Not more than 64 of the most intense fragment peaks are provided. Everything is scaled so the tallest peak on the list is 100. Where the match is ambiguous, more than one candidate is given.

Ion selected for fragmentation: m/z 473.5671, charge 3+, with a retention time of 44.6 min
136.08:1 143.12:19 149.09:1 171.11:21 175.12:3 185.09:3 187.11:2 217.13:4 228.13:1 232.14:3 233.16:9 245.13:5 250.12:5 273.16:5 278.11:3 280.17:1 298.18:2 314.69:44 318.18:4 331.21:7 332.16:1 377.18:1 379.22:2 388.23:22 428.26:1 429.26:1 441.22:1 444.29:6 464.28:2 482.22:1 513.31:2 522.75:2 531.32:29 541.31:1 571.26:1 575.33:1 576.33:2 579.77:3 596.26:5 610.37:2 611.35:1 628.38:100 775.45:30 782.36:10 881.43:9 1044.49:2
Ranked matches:
1. FINYVK[Carboxymethyl]NC[Carbamidomethyl]FR - uncertain, 40%
2. other - uncertain, 60%
Precursor neutral mass: 1417.679 Da
What each peak is:
136.08  immonium Y
175.12  y_1
233.16  a_2
441.22  y_6^2+
482.22  y_3
522.75  y_7^2+
571.26  y_8-NH3^2+
579.77  y_8^2+
596.26  y_4
782.36  y_5
881.43  y_6
1044.49  y_7

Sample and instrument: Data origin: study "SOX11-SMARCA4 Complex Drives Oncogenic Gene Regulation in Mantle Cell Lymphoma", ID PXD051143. Species of origin: Homo sapiens. Conditions of this sample: strain: JVM2; material: nuclear protein extract; genotype: BioID2-SOX11 fusion; treatment: doxycycline 0.1 ug/mL and biotin 50 uM; time: 24 h; extract: streptavidin pull-down of biotinylated proteins. Digestion protease: trypsin. The fragmentation method was HCD, and the measurements were made on Orbitrap Fusion Lumos.